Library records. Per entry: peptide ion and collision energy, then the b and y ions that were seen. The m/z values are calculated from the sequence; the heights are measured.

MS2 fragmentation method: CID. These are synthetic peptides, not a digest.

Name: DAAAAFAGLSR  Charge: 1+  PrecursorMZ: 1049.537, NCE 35
m/z 934.510, h 100, label y10
m/z 432.257, h 2, label y4
m/z 503.294, h 2, label y5
m/z 547.251, h 2, label b6
m/z 675.310, h 2, label b8
m/z 721.399, h 2, label y7
m/z 792.436, h 2, label y8
m/z 863.473, h 2, label y9
m/z 400.183, h 1, label b5
m/z 618.288, h 1, label b7
m/z 650.362, h 1, label y6
m/z 788.394, h 1, label b9

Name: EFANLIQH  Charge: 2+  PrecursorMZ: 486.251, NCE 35
m/z 397.219, h 100, label y3
m/z 510.303, h 44, label y4
m/z 284.135, h 41, label y2
m/z 624.346, h 30, label y5
m/z 156.077, h 21, label y1
m/z 348.155, h 18, label b3
m/z 695.383, h 18, label y6
m/z 575.282, h 8, label b5
m/z 277.118, h 7, label b2
m/z 462.198, h 7, label b4
m/z 421.730, h 5, label y7^2
m/z 688.366, h 5, label b6
m/z 816.425, h 5, label b7
m/z 312.677, h 3, label y5^2

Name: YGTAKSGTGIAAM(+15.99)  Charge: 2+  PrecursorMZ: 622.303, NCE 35
m/z 936.479, h 100, label b10
m/z 1078.553, h 80, label b12
m/z 1007.516, h 65, label b11
m/z 308.127, h 38, label y3
m/z 766.373, h 29, label b8
m/z 723.334, h 28, label y8
m/z 237.090, h 26, label y2
m/z 539.780, h 26, label b12^2
m/z 851.429, h 26, label y9
m/z 512.261, h 21, label y11^2
m/z 521.272, h 16, label b5
m/z 608.304, h 16, label b6
m/z 478.233, h 14, label y5
m/z 504.261, h 14, label b11^2
m/z 579.281, h 12, label y6
m/z 922.466, h 12, label y10
m/z 393.177, h 9, label b4
m/z 421.212, h 7, label y4
m/z 665.325, h 7, label b7
m/z 823.394, h 7, label b9
m/z 322.140, h 6, label b3
m/z 540.771, h 6, label y12^2
m/z 636.302, h 6, label y7
m/z 1080.535, h 5, label y12
m/z 461.737, h 2, label y10^2
m/z 468.743, h 2, label b10^2
m/z 1023.514, h 2, label y11

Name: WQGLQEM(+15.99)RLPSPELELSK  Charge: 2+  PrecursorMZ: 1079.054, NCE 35
m/z 999.536, h 100, label y9
m/z 1158.572, h 81, label b9
m/z 815.451, h 67, label y7
m/z 921.985, h 64, label y16^2
m/z 1045.488, h 58, label b8
m/z 1342.657, h 50, label b11
m/z 1006.001, h 31, label b17^2
m/z 1112.620, h 31, label y10
m/z 1568.753, h 28, label b13
m/z 589.356, h 25, label y5
m/z 962.485, h 25, label b16^2
m/z 1415.756, h 25, label y12
m/z 1810.879, h 25, label b15
m/z 1268.721, h 22, label y11
m/z 1681.837, h 22, label b14
m/z 986.014, h 19, label y17^2
m/z 1544.799, h 19, label y13
m/z 902.483, h 17, label y8
m/z 1255.625, h 17, label b10
m/z 742.352, h 14, label b6
m/z 905.943, h 14, label b15^2
m/z 1842.963, h 14, label y16
m/z 784.880, h 11, label b13^2
m/z 347.229, h 8, label y3
m/z 476.271, h 8, label y4
m/z 556.814, h 8, label y10^2
m/z 708.382, h 8, label y12^2
m/z 720.359, h 8, label b12^2
m/z 836.932, h 8, label y14^2
m/z 841.422, h 8, label b14^2
m/z 1439.710, h 8, label b12
m/z 1672.857, h 8, label y14
m/z 1923.963, h 8, label b16
m/z 485.251, h 6, label b4
m/z 613.309, h 6, label b5
m/z 718.398, h 6, label y6
m/z 893.474, h 6, label y15^2
m/z 372.167, h 3, label b3
m/z 889.387, h 3, label b7

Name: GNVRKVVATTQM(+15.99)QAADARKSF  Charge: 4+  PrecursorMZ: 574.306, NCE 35
m/z 771.372, h 100, label y14^2
m/z 735.854, h 96, label y13^2
m/z 555.336, h 88, label b5
m/z 304.679, h 67, label y5^2
m/z 685.330, h 67, label y12^2
m/z 794.416, h 58, label y7
m/z 710.380, h 54, label b20^3
m/z 723.378, h 50, label y6
m/z 434.571, h 46, label b12^3
m/z 843.933, h 46, label b16^2
m/z 654.405, h 33, label b6
m/z 608.352, h 29, label y5
m/z 377.240, h 25, label b7^2
m/z 537.314, h 25, label y4
m/z 547.607, h 25, label y15^3
m/z 562.958, h 25, label b16^3
m/z 651.353, h 25, label b12^2
m/z 681.369, h 25, label b19^3
m/z 715.383, h 25, label b13^2
m/z 327.706, h 21, label b6^2
m/z 412.759, h 21, label b8^2
m/z 500.937, h 21, label b14^3
m/z 634.806, h 21, label y11^2
m/z 675.362, h 21, label y18^3
m/z 820.907, h 21, label y15^2
m/z 865.453, h 21, label y8
m/z 477.258, h 17, label b13^3
m/z 513.806, h 17, label b10^2
m/z 708.385, h 17, label y19^3
m/z 753.473, h 17, label b7
m/z 397.711, h 12, label y7^2
m/z 433.230, h 12, label y8^2
m/z 463.283, h 12, label b9^2
m/z 497.259, h 12, label y9^2
m/z 514.584, h 12, label y14^3
m/z 577.836, h 12, label b11^2
m/z 750.901, h 12, label b14^2
m/z 824.510, h 12, label b8
m/z 253.118, h 8, label y2
m/z 427.241, h 8, label b4
m/z 457.222, h 8, label y12^3
m/z 490.905, h 8, label y13^3
m/z 870.441, h 4, label y16^2
m/z 993.511, h 4, label y9